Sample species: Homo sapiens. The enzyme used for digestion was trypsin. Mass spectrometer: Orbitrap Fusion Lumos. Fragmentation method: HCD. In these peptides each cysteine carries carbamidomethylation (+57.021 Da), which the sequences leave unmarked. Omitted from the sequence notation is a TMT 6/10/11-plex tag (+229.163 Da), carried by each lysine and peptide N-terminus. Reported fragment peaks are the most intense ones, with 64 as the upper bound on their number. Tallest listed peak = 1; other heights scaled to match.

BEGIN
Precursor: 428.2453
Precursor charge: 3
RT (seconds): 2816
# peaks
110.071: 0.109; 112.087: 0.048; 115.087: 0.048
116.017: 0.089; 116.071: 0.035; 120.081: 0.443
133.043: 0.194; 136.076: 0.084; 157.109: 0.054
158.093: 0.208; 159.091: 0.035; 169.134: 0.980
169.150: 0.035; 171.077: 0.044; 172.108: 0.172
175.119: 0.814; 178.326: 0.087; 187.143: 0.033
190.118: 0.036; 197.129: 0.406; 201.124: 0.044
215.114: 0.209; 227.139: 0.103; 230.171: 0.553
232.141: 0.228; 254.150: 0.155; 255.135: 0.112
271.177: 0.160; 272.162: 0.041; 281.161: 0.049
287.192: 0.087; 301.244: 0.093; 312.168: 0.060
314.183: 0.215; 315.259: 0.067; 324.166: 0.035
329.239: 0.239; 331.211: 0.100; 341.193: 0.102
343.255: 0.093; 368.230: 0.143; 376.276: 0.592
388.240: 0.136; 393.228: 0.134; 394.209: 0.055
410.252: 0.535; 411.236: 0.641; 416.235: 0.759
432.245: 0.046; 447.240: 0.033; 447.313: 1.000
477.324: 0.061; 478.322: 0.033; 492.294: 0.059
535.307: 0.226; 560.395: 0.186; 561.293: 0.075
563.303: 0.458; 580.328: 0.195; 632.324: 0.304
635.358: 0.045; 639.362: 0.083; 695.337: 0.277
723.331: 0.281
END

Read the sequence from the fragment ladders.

Precursor (3+) at m/z 428.2453: neutral mass 1281.714 Da.

Start at 19.018 (water plus a proton) and follow the y series from the C-terminus:
y1 376.276: +357.258 = K(+229.16)
y2 447.313: +71.037 = A
y3 560.395: +113.082 = L/I
The whole peptide (MH+) lies 722.33 above the last y ion, matching a gap, not read here

b series (read from the N-terminus; start 1.007, a proton):
b1 287.192: +286.185 = G with the terminal +229.16
b2 416.235: +129.043 = E
b3 563.303: +147.068 = F
b4 723.331: +160.028 = C(+57.02)
(MH+ - H2O) less the final b ion: 541.38 = a gap, not read here

GEFCIAK, calculated mass 1281.716 Da, is the peptide that was matched. Note that the steps do not separate L from I.

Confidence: 98%
Interpreted peaks: y2 = 447.313 | b2 = 416.235 | y1 = 376.276 | intact tag = 230.171 | b3 = 563.303 | immonium F = 120.081 | b4 = 723.331 | a4 = 695.337 | a3 = 535.307 | immonium C(cam) = 133.043 | y3 = 560.395 | a2 = 388.240 | b1 = 287.192